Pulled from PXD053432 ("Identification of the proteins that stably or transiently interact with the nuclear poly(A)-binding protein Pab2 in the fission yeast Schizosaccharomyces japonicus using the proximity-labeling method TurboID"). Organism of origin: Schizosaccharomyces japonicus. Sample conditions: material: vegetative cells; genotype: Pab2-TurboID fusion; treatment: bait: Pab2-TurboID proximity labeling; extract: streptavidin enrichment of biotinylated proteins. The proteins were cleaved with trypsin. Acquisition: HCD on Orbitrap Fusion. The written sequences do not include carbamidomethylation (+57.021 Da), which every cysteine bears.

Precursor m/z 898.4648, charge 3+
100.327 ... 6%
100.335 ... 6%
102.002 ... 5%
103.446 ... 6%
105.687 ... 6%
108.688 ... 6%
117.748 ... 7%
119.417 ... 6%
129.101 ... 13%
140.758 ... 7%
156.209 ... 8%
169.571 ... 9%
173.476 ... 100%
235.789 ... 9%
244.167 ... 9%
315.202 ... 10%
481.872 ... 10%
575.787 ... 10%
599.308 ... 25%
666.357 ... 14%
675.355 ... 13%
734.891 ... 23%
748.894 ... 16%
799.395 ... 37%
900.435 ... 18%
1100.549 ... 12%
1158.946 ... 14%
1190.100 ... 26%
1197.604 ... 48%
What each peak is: y_2+ 244.167; y_8+ 799.395; y_9+ 900.435; y_11+ 1100.549; y_12+ 1197.604; y_12++ 599.308; b_3+ 315.202; b_13++ 675.355; b_14++ 748.894; b_23++ 1190.100; y_1-H2O+ 129.101; b_13-H2O++ 666.357
Candidate: VSKPVVDVHSETAFPSLTPSNADAPK (good)
Elemental formula: C119H189N31O40 | Monoisotopic mass: 2692.3708 Da | Share of listed intensity explained: 50% | Bonds covered: 8 of 25 | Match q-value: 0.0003 | Source protein: Vigilin (vgl1, B6K4Y1) | Location: 73-98 | Taxon: Schizosaccharomyces japonicus